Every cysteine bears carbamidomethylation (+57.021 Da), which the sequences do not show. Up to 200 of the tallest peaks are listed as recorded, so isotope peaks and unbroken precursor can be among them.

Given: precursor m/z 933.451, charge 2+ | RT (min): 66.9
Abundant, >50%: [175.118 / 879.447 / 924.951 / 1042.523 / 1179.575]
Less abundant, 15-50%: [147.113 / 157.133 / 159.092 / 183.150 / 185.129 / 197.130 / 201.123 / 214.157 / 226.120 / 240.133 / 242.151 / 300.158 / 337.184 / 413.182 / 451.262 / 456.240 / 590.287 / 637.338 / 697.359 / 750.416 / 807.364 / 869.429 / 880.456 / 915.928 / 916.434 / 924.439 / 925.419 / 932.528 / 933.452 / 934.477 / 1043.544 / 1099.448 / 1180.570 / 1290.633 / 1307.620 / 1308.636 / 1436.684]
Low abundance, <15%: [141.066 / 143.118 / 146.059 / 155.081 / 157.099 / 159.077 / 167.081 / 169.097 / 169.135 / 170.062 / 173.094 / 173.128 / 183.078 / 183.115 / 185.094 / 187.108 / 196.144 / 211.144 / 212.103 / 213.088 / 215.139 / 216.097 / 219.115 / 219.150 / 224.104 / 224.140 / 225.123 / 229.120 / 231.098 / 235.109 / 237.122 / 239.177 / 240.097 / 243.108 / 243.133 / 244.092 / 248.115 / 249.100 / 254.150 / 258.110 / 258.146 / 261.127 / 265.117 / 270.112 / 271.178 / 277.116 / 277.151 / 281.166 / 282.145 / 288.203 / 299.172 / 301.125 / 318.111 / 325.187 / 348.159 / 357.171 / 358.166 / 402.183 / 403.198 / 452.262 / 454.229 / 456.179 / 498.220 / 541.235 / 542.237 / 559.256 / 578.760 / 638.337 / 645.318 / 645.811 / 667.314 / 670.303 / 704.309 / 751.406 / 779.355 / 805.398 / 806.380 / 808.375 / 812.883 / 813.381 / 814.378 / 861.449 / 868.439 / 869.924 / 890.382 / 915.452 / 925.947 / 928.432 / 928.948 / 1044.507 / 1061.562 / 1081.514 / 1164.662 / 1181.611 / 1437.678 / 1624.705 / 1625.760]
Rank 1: QLGMEQHYELGEYIR
Confidence: secure
PTMs: none
Formula: C82H124N22O26S
Monoisotopic mass: 1864.8778 Da
Share of listed intensity explained: 46%
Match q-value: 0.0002
From protein: Prostatic acid phosphatase (ACP3, P15309)
Location: 72-86
Measured neutral mass: 1864.887 Da
Cleavage: one end was not made by the enzyme
Identified fragments: y8 at 1042.523; precursor-17^2 at 924.951; y9 at 1179.575; y7 at 879.447; y1 at 175.118; precursor^2 at 933.452; y6 at 750.416; y9 iso1 at 1180.570; y5 at 637.338; precursor-18^2 at 924.439; y10 at 1307.620; y7 iso1 at 880.456; a2 at 214.157; internal-ELG at 300.158; y3 at 451.262; y14^2 at 869.429; y10-17 at 1290.633; b4-17 at 413.182; y9^2 at 590.287; b9-17 at 1099.448; y11 at 1436.684; b2 at 242.151; b5-18 at 541.235; y13^2 at 812.883; b3 at 299.172; y11 iso1 at 1437.678; y2 at 288.203; y5 iso1 at 638.337; y10-17^2 at 645.811; b3-17 at 282.145; internal-EL at 243.133; y7-18 at 861.449; a3 at 271.178; y13^2 iso1 at 813.381; internal-EL-28 at 215.139; b5 at 559.256; y3 iso1 at 452.262; b2-18 at 224.140; y10-18^2 at 645.318; y14^2 iso1 at 869.924; b2-17 at 225.123; internal-EQ at 258.110; b3-18 at 281.166; internal-GME at 318.111; internal-EQ-18 at 240.097

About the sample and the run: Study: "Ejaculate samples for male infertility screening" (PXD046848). Species of origin: Homo sapiens. Protein cleavage by trypsin. Instrument for these spectra: Q Exactive HF.